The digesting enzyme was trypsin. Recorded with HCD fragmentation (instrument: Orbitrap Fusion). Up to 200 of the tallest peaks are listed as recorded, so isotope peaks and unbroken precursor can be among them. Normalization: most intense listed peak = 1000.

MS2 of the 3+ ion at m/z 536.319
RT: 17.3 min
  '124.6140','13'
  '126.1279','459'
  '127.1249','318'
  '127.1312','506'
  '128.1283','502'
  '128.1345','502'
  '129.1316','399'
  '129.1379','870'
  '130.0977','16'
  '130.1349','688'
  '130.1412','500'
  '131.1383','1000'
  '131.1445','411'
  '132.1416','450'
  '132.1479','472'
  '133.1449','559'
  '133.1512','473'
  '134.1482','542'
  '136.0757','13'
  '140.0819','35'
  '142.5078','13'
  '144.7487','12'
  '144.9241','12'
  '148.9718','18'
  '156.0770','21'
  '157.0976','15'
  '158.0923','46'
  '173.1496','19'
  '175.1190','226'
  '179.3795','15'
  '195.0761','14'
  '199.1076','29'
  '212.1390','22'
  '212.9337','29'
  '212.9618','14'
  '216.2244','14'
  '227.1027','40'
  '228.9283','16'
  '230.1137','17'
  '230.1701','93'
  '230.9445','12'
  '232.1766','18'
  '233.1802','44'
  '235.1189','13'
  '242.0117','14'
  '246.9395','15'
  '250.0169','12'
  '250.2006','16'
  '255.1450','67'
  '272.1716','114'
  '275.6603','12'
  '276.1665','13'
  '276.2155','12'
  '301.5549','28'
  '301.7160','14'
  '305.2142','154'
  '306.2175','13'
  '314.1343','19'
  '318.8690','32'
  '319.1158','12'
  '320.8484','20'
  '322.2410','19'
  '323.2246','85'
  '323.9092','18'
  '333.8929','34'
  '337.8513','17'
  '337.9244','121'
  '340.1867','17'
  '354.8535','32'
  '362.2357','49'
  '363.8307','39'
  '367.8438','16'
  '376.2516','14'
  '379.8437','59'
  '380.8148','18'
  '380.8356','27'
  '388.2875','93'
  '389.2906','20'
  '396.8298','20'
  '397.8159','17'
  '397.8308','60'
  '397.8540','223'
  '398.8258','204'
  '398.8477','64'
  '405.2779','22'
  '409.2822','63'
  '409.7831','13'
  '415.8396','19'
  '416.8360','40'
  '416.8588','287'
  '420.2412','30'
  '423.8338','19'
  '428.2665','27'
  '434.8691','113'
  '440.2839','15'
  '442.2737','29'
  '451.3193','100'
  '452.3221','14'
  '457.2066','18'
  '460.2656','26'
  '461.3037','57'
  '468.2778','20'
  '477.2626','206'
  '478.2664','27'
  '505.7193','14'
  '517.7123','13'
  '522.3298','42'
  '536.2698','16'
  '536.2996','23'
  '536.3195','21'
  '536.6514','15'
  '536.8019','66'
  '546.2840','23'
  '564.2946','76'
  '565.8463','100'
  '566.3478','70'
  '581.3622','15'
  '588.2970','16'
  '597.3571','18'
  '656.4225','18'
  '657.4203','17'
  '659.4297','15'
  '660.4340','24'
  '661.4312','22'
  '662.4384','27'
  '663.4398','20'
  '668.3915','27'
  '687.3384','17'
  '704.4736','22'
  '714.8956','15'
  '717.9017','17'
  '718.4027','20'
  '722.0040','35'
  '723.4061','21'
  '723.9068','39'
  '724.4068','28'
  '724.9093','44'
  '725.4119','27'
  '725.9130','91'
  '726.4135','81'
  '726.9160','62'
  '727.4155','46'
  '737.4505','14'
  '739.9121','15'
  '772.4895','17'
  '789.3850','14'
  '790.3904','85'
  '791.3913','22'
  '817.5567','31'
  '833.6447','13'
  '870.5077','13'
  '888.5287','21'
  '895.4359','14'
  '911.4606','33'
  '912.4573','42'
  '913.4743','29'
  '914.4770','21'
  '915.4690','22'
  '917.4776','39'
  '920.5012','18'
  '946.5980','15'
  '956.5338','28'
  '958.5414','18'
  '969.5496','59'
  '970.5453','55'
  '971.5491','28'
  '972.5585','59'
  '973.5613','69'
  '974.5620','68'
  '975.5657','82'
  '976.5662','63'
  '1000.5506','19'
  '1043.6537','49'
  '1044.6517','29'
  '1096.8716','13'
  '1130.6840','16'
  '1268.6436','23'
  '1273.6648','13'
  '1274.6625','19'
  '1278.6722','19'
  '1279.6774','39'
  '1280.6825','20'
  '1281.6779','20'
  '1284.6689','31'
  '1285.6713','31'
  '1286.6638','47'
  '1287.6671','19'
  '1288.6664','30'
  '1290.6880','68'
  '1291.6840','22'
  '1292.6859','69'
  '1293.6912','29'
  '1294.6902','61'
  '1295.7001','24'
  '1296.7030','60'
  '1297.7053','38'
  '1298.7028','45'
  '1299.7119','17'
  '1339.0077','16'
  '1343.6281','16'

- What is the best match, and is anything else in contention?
  [TMTpro]-GDSPELK[TMTpro]PR, 99%

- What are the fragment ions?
  - 126.1279: tag reporter
- 127.1249: tag reporter
- 127.1312: tag reporter
- 128.1283: tag reporter
- 128.1345: tag reporter
- 129.1316: tag reporter
- 129.1379: tag reporter
- 130.1349: tag reporter
- 130.1412: tag reporter
- 131.1383: tag reporter
- 131.1445: tag reporter
- 132.1416: tag reporter
- 132.1479: tag reporter
- 133.1449: tag reporter
- 133.1512: tag reporter
- 134.1482: tag reporter
- 158.0923: y1-NH3
- 175.1190: y1
- 255.1450: y2-NH3
- 272.1716: y2
- 305.2142: whole tag
- 306.2175: whole tag 13C
- 314.1343: int(SPE)
- 340.1867: int(PEL)
- 362.2357: b1
- 409.2822: y4(2+)
- 409.7831: y4(2+) 13C
- 477.2626: b2
- 478.2664: b2 13C
- 522.3298: y6(2+)
- 536.3195: p(3+)
- 536.6514: p(3+) 13C
- 546.2840: b3-H2O
- 564.2946: b3
- 565.8463: y7(2+)
- 566.3478: y7(2+) 13C
- 668.3915: b7(2+)
- 704.4736: y3
- 772.4895: int(PELK[TMTpro])
- 790.3904: b5
- 791.3913: b5 13C
- 817.5567: y4
- 946.5980: y5
- 1043.6537: y6
- 1044.6517: y6 13C
- 1130.6840: y7

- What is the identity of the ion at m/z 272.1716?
  m/z 272.1716 is assigned as y2, that is, the last 2 residues (PR), charge 1+.

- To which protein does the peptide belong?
  Disabled homolog 2-interacting protein (Dab2ip, Q6P730), residues 783 to 791.